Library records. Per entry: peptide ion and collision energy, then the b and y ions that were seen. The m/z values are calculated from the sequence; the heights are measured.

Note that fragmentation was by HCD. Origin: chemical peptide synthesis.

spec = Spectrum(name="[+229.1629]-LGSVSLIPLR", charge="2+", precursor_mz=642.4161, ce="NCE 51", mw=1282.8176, ions=[(175.119, 999, "y1"), (288.203, 50, "y2"), (343.254, 250, "b1"), (385.256, 330, "y3"), (400.276, 200, "b2"), (487.308, 649, "b3"), (498.340, 60, "y4"), (586.376, 470, "b4"), (611.424, 20, "y5"), (673.408, 659, "b5"), (698.456, 30, "y6"), (786.492, 80, "b6"), (941.578, 20, "y9")])

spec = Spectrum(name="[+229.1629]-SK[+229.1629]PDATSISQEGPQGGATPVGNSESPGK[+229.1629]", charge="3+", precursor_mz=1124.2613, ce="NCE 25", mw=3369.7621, ions=[(443.774, 285, "b4++"), (530.350, 285, "y3"), (600.825, 428, "y10++"), (617.382, 143, "y4"), (651.349, 143, "y11++"), (801.941, 285, "b11++"), (833.457, 143, "y6"), (856.444, 285, "y16++"), (884.955, 285, "y17++"), (943.007, 285, "b14++"), (1004.521, 428, "y8"), (1035.547, 428, "b17++"), (1086.071, 999, "b18++"), (1184.131, 428, "b20++"), (1200.642, 856, "y10"), (1301.690, 143, "y11")])

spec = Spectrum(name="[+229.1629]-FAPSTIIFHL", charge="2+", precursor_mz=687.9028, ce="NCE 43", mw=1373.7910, ions=[(269.161, 959, "y2"), (377.239, 589, "b1"), (416.229, 100, "y3"), (448.276, 999, "b2"), (529.313, 20, "y4"), (545.328, 30, "b3"), (632.361, 180, "b4"), (733.408, 929, "b5"), (846.492, 509, "b6"), (959.576, 180, "b7"), (1106.645, 20, "b8")])